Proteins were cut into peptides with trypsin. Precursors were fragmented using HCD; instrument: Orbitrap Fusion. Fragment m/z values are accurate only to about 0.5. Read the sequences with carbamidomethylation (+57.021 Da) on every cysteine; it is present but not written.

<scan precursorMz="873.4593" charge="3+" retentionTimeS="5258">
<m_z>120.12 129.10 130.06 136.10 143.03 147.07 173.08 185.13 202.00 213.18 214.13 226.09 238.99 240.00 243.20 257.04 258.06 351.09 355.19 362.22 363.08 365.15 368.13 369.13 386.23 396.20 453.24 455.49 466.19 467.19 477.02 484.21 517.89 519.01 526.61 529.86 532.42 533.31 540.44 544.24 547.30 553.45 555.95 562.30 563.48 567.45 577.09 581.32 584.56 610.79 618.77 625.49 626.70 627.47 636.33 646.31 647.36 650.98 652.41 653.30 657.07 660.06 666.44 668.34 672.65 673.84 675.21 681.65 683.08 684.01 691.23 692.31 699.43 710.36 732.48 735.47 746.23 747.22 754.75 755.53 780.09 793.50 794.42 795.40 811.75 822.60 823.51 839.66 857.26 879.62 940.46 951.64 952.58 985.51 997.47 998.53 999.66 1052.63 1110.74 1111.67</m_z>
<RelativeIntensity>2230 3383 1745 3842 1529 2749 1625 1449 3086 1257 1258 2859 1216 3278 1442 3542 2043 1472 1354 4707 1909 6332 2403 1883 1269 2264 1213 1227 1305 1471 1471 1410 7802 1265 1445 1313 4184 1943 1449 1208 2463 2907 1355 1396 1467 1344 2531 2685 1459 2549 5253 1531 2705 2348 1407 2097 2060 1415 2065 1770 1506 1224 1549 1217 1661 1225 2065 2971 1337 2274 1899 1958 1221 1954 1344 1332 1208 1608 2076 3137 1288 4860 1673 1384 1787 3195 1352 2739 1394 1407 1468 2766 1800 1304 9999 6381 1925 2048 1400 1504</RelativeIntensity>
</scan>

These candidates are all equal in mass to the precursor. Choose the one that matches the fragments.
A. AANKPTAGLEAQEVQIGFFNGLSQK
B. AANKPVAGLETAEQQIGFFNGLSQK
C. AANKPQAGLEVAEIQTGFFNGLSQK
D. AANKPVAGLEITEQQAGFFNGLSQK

Result: B, AANKPVAGLETAEQQIGFFNGLSQK. Matched b and y ions stand at 17 for A, 25 for B, 14 for C and 17 for D.

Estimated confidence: very strong, 99%
Assigned peaks: y1 (147.07) | y3 (362.22) | y5 (532.42) | y6 (646.31) | y7 (793.50) | y8 (940.46) | y9 (997.47) | y10 (1110.74) | y12++ (684.01) | b2 (143.03) | b3 (257.04) | b6 (581.32) | b7 (652.41) | b9 (822.60) | b10 (951.64) | b11 (1052.63) | b12++ (562.30) | b16++ (811.75) | y1-H2O or b3++ (129.10) | F immonium (120.12) | y5 isotope (533.31) | y7 isotope (794.42) | b9 isotope (823.51) | b10 isotope (952.58) | y9 isotope (998.53)